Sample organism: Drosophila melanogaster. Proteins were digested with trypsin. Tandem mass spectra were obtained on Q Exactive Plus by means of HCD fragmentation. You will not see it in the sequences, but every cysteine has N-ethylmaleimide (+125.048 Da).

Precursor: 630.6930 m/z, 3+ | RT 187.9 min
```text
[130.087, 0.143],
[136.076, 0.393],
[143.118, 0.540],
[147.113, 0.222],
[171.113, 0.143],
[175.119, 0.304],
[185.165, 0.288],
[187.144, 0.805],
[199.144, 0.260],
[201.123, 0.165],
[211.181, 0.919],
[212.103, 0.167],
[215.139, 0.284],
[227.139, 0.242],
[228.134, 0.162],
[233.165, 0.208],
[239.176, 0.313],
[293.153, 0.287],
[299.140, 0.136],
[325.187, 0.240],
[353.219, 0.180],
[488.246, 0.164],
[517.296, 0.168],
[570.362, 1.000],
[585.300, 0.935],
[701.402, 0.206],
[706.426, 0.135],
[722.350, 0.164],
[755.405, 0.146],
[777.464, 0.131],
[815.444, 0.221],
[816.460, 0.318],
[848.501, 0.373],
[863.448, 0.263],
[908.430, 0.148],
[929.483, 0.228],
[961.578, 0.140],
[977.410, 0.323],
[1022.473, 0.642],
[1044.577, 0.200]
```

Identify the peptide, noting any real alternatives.
GLTALHIAALNNMPNLVK - 99%

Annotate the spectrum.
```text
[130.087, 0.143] [y1-NH3+],
[136.076, 0.393] [none],
[143.118, 0.540] [a2+],
[147.113, 0.222] [y1+],
[171.113, 0.143] [b2+],
[175.119, 0.304] [none],
[185.165, 0.288] [none],
[187.144, 0.805] [none],
[199.144, 0.260] [none],
[201.123, 0.165] [none],
[211.181, 0.919] [none],
[212.103, 0.167] [none],
[215.139, 0.284] [none],
[227.139, 0.242] [none],
[228.134, 0.162] [none],
[233.165, 0.208] [none],
[239.176, 0.313] [none],
[293.153, 0.287] [none],
[299.140, 0.136] [none],
[325.187, 0.240] [b4-H2O+],
[353.219, 0.180] [none],
[488.246, 0.164] [none],
[517.296, 0.168] [none],
[570.362, 1.000] [y5+],
[585.300, 0.935] [none],
[701.402, 0.206] [y6+],
[706.426, 0.135] [b7+],
[722.350, 0.164] [none],
[755.405, 0.146] [none],
[777.464, 0.131] [b8+],
[815.444, 0.221] [y7+],
[816.460, 0.318] [none],
[848.501, 0.373] [b9+],
[863.448, 0.263] [none],
[908.430, 0.148] [none],
[929.483, 0.228] [y8+],
[961.578, 0.140] [b10+],
[977.410, 0.323] [none],
[1022.473, 0.642] [none],
[1044.577, 0.200] [none]
```

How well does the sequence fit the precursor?
Theory gives m/z 630.6925; the error is then +0.8 ppm.

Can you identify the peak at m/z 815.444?
Ion y7+ is the peak at m/z 815.444: the last 7 residues (NMPNLVK), charge 1+.

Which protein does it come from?
Uncharacterized protein, isoform C (BEST:GM10035, Q7PLP5), residues 469 to 486; the same sequence is also encoded elsewhere (other genes: 4).